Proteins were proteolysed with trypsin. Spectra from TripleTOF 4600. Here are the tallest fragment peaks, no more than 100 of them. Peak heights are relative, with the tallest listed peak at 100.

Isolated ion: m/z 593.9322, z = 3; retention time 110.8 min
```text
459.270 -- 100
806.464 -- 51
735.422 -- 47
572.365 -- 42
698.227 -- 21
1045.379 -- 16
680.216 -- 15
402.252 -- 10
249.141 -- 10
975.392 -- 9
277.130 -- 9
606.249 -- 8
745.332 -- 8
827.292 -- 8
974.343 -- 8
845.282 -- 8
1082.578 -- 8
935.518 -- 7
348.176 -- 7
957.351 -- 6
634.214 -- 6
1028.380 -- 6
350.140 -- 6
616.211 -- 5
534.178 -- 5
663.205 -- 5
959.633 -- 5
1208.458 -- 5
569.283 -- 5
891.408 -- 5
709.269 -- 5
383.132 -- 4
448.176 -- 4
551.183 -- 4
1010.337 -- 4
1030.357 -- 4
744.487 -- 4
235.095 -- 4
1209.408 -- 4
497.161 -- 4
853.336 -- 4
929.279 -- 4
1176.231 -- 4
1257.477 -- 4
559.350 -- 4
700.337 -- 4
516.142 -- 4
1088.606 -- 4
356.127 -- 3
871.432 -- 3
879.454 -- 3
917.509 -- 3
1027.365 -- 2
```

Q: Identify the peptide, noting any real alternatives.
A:
1) SNM[+15.9949]DSM[+15.9949]FEAYIGNLR - 99%

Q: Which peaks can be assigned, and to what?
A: 402.252: y3 | 459.270: y4 | 572.365: y5 | 735.422: y6 | 806.464: y7 | 935.518: y8 | 1082.578: y9 | 551.183: b5 | 698.227: b6 | 845.282: b7 | 974.343: b8 | 1045.379: b9 | 1208.458: b10 | 917.509: y8-H2O | 680.216: b6-H2O | 827.292: b7-H2O | 1027.365: b9-H2O